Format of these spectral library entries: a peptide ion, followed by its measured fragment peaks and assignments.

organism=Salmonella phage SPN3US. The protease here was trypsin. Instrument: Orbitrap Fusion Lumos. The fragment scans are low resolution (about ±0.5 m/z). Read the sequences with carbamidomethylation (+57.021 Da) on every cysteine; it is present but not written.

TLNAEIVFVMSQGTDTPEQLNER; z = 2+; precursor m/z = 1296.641
• 136.06,58
• 175.10,93 "y1"
• 185.10,44
• 186.09,65
• 187.22,49
• 201.25,52
• 226.16,50
• 227.09,43
• 230.14,45
• 244.09,44
• 288.19,59
• 298.20,42
• 299.12,44
• 311.24,51
• 312.13,53 "b3-NH3"
• 314.18,46
• 315.15,60
• 327.25,51
• 329.15,48 "b3"
• 341.15,47
• 342.22,44
• 355.19,56
• 357.23,57
• 381.20,42
• 382.29,49
• 389.11,49
• 398.24,47
• 399.19,43
• 400.26,52 "b4"
• 411.22,49
• 414.25,51
• 418.25,59 "y3"
• 427.55,60
• 462.17,51
• 468.30,47
• 510.24,44
• 511.23,100 "b5-H2O"
• 526.20,44
• 527.35,48
• 529.27,78 "b5"
• 531.23,47 "y4"
• 538.24,52
• 540.26,47
• 560.39,43
• 573.28,49
• 574.29,47
• 580.31,46
• 624.47,42
• 625.46,42
• 628.30,63
• 640.31,45
• 642.28,57 "b6"
• 741.40,44 "b7"
• 758.39,47
• 773.57,43
• 842.44,49
• 857.44,46
• 885.43,94 "y7"
• 888.54,57 "b8"
• 969.43,42
• 986.50,91 "y8"
• 1125.55,45
• 1232.57,78
• 1259.49,48 "y11"
Posterior probability: 99%

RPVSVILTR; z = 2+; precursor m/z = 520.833
• 110.15,2
• 112.15,6
• 115.17,3
• 120.11,2
• 129.22,6
• 130.16,2
• 136.10,2
• 140.16,2
• 147.26,3
• 157.14,23 "y1-H2O"
• 158.12,6
• 169.12,5
• 175.18,29 "y1"
• 185.15,3
• 195.18,2
• 197.17,5
• 199.16,3
• 201.21,2
• 215.24,7
• 237.15,2 "b2-NH3"
• 243.20,3
• 259.19,9 "y2-NH3"
• 276.16,3 "y2"
• 288.19,3
• 326.61,2
• 355.25,2
• 359.31,2
• 372.29,5
• 383.28,3
• 389.29,2 "y3"
• 442.83,7
• 461.29,2
• 482.46,2
• 490.11,6
• 491.29,25
• 491.95,3
• 496.40,2
• 498.94,9
• 502.46,4
• 503.28,6
• 512.20,100 "p-H2O^2"
• 539.30,7 "b5"
• 572.35,3
• 601.28,3 "y5"
• 624.35,4 "a6"
• 635.33,3 "b6-NH3"
• 652.35,14 "b6"
• 681.32,7
• 682.33,3
• 688.42,10 "y6"
• 737.45,5 "a7"
• 748.37,2 "b7-NH3"
• 765.44,11 "b7"
• 787.43,6 "y7"
• 798.41,4
• 821.49,2
• 822.44,4
• 838.48,5 "a8"
• 848.43,3 "b8-H2O"
• 866.45,10 "b8"
• 867.48,2
• 884.43,39 "y8"
• 885.36,5 "y8 M+1"
• 981.53,10
Posterior probability: 99%

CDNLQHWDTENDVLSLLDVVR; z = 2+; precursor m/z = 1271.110
• 120.10,25
• 129.17,44
• 136.09,54
• 157.24,30
• 169.20,30
• 171.09,30
• 175.13,100 "y1"
• 199.14,35
• 200.22,25
• 213.08,39
• 226.03,26
• 228.14,27
• 229.15,28
• 230.26,38
• 268.04,25
• 270.16,25
• 299.17,26
• 317.09,26
• 326.17,46
• 329.14,42
• 342.29,39
• 356.24,27 "y3-NH3"
• 362.08,56 "a3"
• 373.25,73 "y3"
• 375.19,25
• 390.08,64 "b3"
• 407.06,24
• 413.31,25
• 415.35,28
• 416.13,66
• 428.17,38
• 442.26,37
• 454.28,55
• 455.22,48
• 475.27,42
• 476.08,27
• 485.18,27 "b4-H2O"
• 488.28,29 "y4"
• 493.37,27
• 502.10,31
• 503.15,62 "b4"
• 512.28,24
• 523.15,26
• 534.13,29
• 542.32,24
• 549.71,26
• 584.33,26 "y5-NH3"
• 600.27,24
• 601.28,53 "y5"
• 614.26,30 "b5-NH3"
• 654.31,32
• 714.64,26
• 740.24,39 "a6"
• 768.25,69 "b6"
• 792.50,26
• 899.24,25
• 903.53,25
• 910.37,26
• 931.44,41
• 955.62,42
• 996.25,31
• 1013.43,66
• 1043.62,31
• 1124.84,24
Posterior probability: 99%

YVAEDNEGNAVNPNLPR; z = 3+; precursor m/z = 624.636
• 136.06,22 "immonium Y"
• 169.13,9
• 172.05,7
• 175.19,11 "y1"
• 183.13,19
• 184.12,7
• 185.18,13
• 200.10,60
• 201.12,17
• 212.15,6
• 213.23,7
• 214.09,7
• 235.20,40 "a2"
• 255.18,6 "y2-NH3"
• 263.19,21 "b2"
• 272.20,21 "y2"
• 290.15,6
• 298.73,29 "y5^2"
• 313.32,24
• 314.35,6
• 334.28,7 "b3"
• 338.65,9
• 380.23,6
• 385.30,7 "y3"
• 399.23,9
• 418.33,9
• 427.15,10
• 439.41,6
• 480.86,6
• 499.31,10 "y4"
• 524.41,10
• 526.38,14 "y10^2"
• 532.24,6 "b10^2"
• 574.64,43
• 578.42,6
• 592.36,6
• 596.37,84 "y5"
• 597.29,7 "y5 M+1"
• 606.52,11
• 615.54,26
• 616.40,9
• 710.46,100 "y6"
• 711.50,8 "y6 M+1"
• 719.40,23
• 721.39,12
• 771.38,8
• 772.44,10
• 801.34,11
• 809.49,20 "y7"
• 820.45,6
• 835.47,12
• 836.43,21
• 837.54,10
• 871.53,6
• 880.67,9 "y8"
• 934.67,6
• 935.56,24
• 975.46,6 "b9-NH3"
• 984.62,7
• 992.46,10 "b9"
• 1048.60,15
• 1050.45,8
• 1051.60,17 "y10"
• 1063.41,11 "b10"
Posterior probability: 99%

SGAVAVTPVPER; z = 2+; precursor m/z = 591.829
• 131.22,4
• 143.23,8
• 145.09,14 "b2"
• 171.13,19
• 175.15,12 "y1"
• 197.21,4
• 198.20,3
• 201.29,3
• 216.14,74 "b3"
• 225.21,4
• 228.21,4
• 242.22,10
• 259.16,4
• 269.20,4
• 270.19,9
• 272.21,6
• 287.21,43 "a4"
• 297.20,7 "b4-H2O"
• 299.21,9
• 313.24,3
• 315.21,24 "b4"
• 340.32,4
• 341.24,12
• 349.81,4 "y6^2"
• 358.22,13 "a5"
• 368.21,13 "b5-H2O"
• 369.27,5
• 371.27,3
• 384.27,15 "y3-NH3"
• 386.23,40 "b5"
• 388.31,3
• 398.25,3
• 401.24,20 "y3"
• 414.23,3
• 425.70,3
• 440.30,6
• 457.33,5 "a6"
• 467.27,5 "b6-H2O"
• 468.28,4
• 469.27,8
• 485.27,8 "b6"
• 487.25,6
• 500.30,3 "y4"
• 526.46,5
• 580.32,3 "y5-NH3"
• 582.70,3
• 586.36,4 "b7"
• 597.34,91 "y5"
• 598.31,6 "y5 M+1"
• 638.34,4
• 639.41,4
• 654.33,13
• 698.39,91 "y6"
• 699.36,8 "y6 M+1"
• 753.47,3
• 779.50,3 "y7-H2O"
• 797.45,74 "y7"
• 798.38,7 "y7 M+1"
• 850.49,4 "y8-H2O"
• 868.44,100 "y8"
• 869.40,11 "y8 M+1"
• 940.61,3
• 941.47,10
• 967.53,10 "y9"
Posterior probability: 99%